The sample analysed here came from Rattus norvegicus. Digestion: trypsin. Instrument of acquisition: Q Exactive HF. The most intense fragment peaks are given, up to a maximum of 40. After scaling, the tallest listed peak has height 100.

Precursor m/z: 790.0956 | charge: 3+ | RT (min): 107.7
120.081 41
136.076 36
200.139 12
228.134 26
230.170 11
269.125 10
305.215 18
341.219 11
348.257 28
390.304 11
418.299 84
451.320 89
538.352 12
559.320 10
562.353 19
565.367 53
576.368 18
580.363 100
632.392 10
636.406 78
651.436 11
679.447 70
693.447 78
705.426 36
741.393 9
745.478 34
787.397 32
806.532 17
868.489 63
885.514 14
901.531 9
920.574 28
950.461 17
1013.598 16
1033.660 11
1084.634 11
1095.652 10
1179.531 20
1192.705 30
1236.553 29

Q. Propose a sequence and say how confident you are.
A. (tmtpro)-LFAC(triox)YNDGVINLLEK(tmtpro) 90%

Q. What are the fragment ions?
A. {"imm(F)": 120.081, "imm(Y)": 136.076, "int(IN-CO)": 200.139, "int(IN)": 228.134, "intact tag": 305.215, "int(INL)": 341.219, "a1": 390.304, "b1": 418.299, "y1": 451.320, "y2-H2O": 562.353, "b2": 565.367, "y2": 580.363, "b3": 636.406, "y3": 693.447, "b4": 787.397, "y4": 806.532, "y5": 920.574, "b5": 950.461, "y6": 1033.660, "b7": 1179.531, "b8": 1236.553}

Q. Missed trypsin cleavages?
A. None present.

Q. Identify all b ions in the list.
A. b1, b2, b3, b4, b5, b7 and b8.

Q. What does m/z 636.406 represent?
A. The identity of the m/z 636.406 peak is b3: the first 3 residues (LFA), charge 1+.